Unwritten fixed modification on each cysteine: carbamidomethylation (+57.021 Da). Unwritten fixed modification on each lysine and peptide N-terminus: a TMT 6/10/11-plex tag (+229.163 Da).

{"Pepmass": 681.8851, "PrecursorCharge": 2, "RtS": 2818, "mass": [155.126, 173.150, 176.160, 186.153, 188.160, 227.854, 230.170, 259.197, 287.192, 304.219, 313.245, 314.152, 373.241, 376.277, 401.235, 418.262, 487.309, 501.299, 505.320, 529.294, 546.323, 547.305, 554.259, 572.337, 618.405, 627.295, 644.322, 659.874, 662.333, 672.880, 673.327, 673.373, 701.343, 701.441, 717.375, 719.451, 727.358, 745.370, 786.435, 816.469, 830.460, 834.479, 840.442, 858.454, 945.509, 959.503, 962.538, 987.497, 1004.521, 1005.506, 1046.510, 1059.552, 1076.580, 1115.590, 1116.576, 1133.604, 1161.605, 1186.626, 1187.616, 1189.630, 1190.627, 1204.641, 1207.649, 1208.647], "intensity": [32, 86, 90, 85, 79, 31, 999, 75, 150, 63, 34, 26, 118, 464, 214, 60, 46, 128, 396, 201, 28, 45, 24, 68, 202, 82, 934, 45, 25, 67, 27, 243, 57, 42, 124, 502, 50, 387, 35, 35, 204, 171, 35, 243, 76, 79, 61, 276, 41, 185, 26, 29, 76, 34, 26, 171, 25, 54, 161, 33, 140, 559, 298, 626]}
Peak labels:
230.17,whole tag
259.20,a1
287.19,b1
373.24,a2
376.28,y1
401.24,b2
487.31,y2-H2O
501.30,a3
505.32,y2
529.29,b3
618.41,y3
627.30,b4-NH3
644.32,b4
672.88,prec-H2O++
673.37,prec-NH3++
701.44,y4-H2O
717.38,a5
719.45,y4
727.36,b5-H2O
745.37,b5
816.47,y5-H2O
830.46,a6
834.48,y5
840.44,b6-H2O
858.45,b6
945.51,y6-NH3
959.50,a7
962.54,y6
987.50,b7
1059.55,y7-NH3
1076.58,y7
Sequence: GNQDTIEK
Chance of being right: 99%
Modified residues: only the fixed ones
Cleavages seen: 7 of 7
Protein match: Malate dehydrogenase, mitochondrial (Mdh2, Q9VEB1)
Protein positions: 218-225
Organism: Drosophila melanogaster
Measured neutral mass: 1361.756 Da
Order taken from the database: none

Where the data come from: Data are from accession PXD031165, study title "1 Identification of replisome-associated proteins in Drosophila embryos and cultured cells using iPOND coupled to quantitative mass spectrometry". The sample was obtained from Drosophila melanogaster. Sample conditions: extract: iPOND streptavidin pull-down of EdU-labelled nascent chromatin; multiplexed conditions: EdU pulse and thymidine chase replicates. Enzymatic digestion was performed using trypsin. MS2 fragmentation method: HCD.